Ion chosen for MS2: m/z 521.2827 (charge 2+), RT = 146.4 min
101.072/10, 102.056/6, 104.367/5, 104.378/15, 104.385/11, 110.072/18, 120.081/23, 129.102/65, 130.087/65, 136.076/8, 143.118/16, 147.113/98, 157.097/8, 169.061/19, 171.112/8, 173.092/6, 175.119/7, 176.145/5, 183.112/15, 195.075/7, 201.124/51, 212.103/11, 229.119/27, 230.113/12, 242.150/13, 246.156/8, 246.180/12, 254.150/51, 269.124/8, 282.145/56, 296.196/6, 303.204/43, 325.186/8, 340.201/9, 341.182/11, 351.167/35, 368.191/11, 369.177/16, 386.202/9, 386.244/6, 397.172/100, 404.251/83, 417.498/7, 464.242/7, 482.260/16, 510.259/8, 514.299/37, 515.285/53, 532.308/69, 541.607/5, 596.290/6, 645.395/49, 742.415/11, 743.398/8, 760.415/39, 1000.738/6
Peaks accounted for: 147.11 y1 +K | 246.18 y2 +V | 303.20 y3 +G | 404.25 y4 +T | 532.31 y5 +Q | 645.40 y6 +I | 760.42 y7 +D | 169.06 b2 +[-17.0265]-QG | 282.15 b3 +L | 397.17 b4 +D | 510.26 b5 +I | 129.10 y1-H2O | 130.09 y1-NH3 | 386.24 y4-H2O | 514.30 y5-H2O | 515.29 y5-NH3 | 742.42 y7-H2O | 743.40 y7-NH3 | 254.15 a3 | 369.18 a4 | 482.26 a5 | 143.12 internal-GL-CO | 157.10 internal-GV | 171.11 internal-GL | 201.12 internal-LD-CO | 212.10 internal-QT-H2O | 229.12 internal-LD | 230.11 internal-QT | 242.15 internal-IQ | 386.20 internal-QTGV | 101.07 immonium Q
Top hit: [-17.0265]-QGLDIQTGVK
Confidence: 99%
Runners-up: none
Taxon: Bordetella bronchiseptica | Order taken from the database: Q1-G2

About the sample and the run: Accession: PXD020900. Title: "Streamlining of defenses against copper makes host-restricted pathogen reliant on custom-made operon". Species sampled: Bordetella bronchiseptica. Conditions of this sample: material: cells; medium: Stainer-Scholte medium. Protease for the digest: trypsin. The instrument used was Q Exactive.